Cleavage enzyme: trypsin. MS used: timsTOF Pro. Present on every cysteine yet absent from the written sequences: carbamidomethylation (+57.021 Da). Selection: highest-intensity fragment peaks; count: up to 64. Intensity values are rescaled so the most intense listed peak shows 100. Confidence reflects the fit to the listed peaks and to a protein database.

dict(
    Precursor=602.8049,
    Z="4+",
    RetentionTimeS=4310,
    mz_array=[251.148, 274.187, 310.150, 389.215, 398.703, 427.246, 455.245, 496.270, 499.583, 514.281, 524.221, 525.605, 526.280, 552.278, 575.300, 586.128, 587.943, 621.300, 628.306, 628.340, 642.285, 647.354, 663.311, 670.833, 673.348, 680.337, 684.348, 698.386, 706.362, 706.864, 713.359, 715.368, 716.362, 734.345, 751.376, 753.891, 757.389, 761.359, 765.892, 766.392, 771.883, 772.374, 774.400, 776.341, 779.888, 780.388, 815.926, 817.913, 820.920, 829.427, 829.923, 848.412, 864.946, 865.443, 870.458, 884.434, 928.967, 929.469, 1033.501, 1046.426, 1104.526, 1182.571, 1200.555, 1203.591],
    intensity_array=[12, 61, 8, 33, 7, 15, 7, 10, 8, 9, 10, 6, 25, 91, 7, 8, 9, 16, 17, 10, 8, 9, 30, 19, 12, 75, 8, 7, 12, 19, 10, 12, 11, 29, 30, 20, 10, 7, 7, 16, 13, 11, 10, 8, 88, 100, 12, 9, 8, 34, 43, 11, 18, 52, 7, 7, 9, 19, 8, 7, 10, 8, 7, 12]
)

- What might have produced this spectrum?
  FAVHAFTEQIREEVAQYDVR
Confidence: confident

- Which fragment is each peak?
  274.187 y2 +VR, 389.215 y3 +D, 552.278 y4 +Y, 680.337 y5 +Q, 751.376 y6 +A, 817.913 y13²⁺, 455.245 b4, 526.280 b5 +A, 673.348 b6 +F, 774.400 b7 +T, 715.368 b12²⁺, 779.888 b13²⁺ +E, 829.427 b14²⁺ +V, 864.946 b15²⁺ +A, 928.967 b16²⁺ +Q, 663.311 y5-NH3, 734.345 y6-NH3, 706.362 b12-H2O²⁺, 706.864 b12-NH3²⁺, 820.920 b14-NH3²⁺, 427.246 a4, 780.388 b13²⁺ isotope, 829.923 b14²⁺ isotope, 929.469 b16²⁺ isotope

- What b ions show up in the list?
  b4, b5, b6, b7, b12, b13, b14, b15 and b16.

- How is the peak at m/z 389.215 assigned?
  For m/z 389.215, the assignment is y3: the last 3 residues (DVR), charge 1+.

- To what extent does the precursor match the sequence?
  Theoretical m/z = 602.8053, thus error = -0.6 ppm.

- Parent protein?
  Oxidoreductase (EDS130_LOCUS6076, A0A813UMC7, Adineta ricciae), residues 156 to 175; it is shared, with other genes numbering 7.